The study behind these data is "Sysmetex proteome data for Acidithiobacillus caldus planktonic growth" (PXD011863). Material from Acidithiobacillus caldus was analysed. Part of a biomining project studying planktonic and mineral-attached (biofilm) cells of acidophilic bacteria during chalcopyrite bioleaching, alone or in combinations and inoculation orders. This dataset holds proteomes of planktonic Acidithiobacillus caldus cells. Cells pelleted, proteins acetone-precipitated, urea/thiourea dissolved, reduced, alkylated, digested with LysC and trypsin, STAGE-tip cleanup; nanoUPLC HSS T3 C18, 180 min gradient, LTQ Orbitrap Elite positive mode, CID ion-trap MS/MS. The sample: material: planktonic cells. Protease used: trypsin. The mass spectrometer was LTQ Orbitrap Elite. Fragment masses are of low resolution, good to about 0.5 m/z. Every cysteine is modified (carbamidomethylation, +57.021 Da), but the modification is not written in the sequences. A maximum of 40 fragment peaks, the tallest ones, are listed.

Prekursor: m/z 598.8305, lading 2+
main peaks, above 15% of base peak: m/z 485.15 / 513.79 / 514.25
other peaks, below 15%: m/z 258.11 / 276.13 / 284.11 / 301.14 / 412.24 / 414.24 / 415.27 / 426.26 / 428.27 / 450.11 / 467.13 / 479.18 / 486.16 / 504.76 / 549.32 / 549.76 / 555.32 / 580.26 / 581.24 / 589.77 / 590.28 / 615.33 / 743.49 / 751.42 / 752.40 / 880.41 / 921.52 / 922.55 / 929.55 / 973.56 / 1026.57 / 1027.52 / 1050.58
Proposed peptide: VAPGEKPIEEK
Match probability: 99%
Alternatives: none
Modifications: none; Intensity explained: 50%; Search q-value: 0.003; Protein match: Outer membrane protein assembly factor BamC (BAE27_00715, A0A1E7YVW8); Protein positions: 92-102; Residues whose order the peaks leave open: P3-E5, P7-E9
Peaks accounted for: 276.13: y2, 615.33: y5, 743.49: y6, 1026.57: y9, 513.79: y9++, 549.32: y10++, 921.52: b9, 1050.58: b10, 504.76: y9-H2O++, 426.26: a5, 589.77: p-H2O++, 922.55: b9 isotope, 1027.52: y9 isotope